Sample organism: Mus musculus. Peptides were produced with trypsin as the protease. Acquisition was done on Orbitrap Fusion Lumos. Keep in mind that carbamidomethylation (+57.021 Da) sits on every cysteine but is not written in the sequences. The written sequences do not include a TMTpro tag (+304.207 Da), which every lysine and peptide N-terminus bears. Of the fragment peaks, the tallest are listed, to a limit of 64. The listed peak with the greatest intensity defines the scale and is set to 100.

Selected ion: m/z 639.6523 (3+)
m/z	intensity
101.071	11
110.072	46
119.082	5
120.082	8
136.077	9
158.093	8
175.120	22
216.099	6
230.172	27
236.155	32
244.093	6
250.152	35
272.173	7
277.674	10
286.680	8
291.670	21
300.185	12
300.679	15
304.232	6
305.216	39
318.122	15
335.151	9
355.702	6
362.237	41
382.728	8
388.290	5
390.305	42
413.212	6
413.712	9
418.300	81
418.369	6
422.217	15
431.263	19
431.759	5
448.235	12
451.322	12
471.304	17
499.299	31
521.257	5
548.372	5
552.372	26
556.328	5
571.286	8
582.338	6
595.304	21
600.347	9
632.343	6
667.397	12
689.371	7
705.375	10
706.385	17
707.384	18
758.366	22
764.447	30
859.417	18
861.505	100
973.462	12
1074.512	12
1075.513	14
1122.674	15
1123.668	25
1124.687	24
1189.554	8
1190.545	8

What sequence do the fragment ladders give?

Precursor (3+) at m/z 639.6523: neutral mass 1915.935 Da.

y ladder as read from the C-terminus, with water plus a proton (19.018) as the base:
y1 175.120: +156.102 = R
y2 335.151: +160.031 = C(+57.02)
y3 448.235: +113.084 = L/I
y4 595.304: +147.069 = F
y5 758.366: +163.062 = Y
y6 859.417: +101.051 = T
y7 973.462: +114.045 = N
y8 1074.512: +101.050 = T
Between the last y ion and the whole peptide (MH+): 842.43 = an open gap

b ions read from the N-terminal end; the starting point is a proton (1.007):
b1 362.237: +361.230 = G with the terminal +304.21
b2 499.299: +137.062 = H
b3 600.347: +101.048 = T

The complement of y 1074.512 lies 243.09 from b 600.347: maybe D + Q, or E + N, or G + W; order not shown

These steps get as far as GHT{243.09}TNTYFLCR, leaving the gaps open. L stands for leucine or isoleucine, which have the same mass.

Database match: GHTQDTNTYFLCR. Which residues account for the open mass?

QD accounts for the 243.09 gap (calc. 243.086).
The peptide's calculated mass is 1915.917 Da.

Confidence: almost certain
Peak labels:
m/z 101.071: imm(Q)
m/z 110.072: imm(H)
m/z 120.082: imm(F)
m/z 136.077: imm(Y)
m/z 158.093: y1-NH3
m/z 175.120: y1
m/z 250.152: b2++
m/z 291.670: b3-H2O++
m/z 300.679: b3++
m/z 305.216: whole tag
m/z 318.122: y2-NH3
m/z 335.151: y2
m/z 355.702: b4-H2O++
m/z 362.237: b1
m/z 413.212: b5-H2O++
m/z 413.712: b5-NH3++
m/z 422.217: b5++
m/z 448.235: y3
m/z 471.304: a2
m/z 499.299: b2
m/z 521.257: b7-NH3++
m/z 571.286: b8-H2O++
m/z 582.338: b3-H2O
m/z 595.304: y4
m/z 600.347: b3
m/z 758.366: y5
m/z 859.417: y6
m/z 973.462: y7
m/z 1074.512: y8
m/z 1075.513: y8 isotope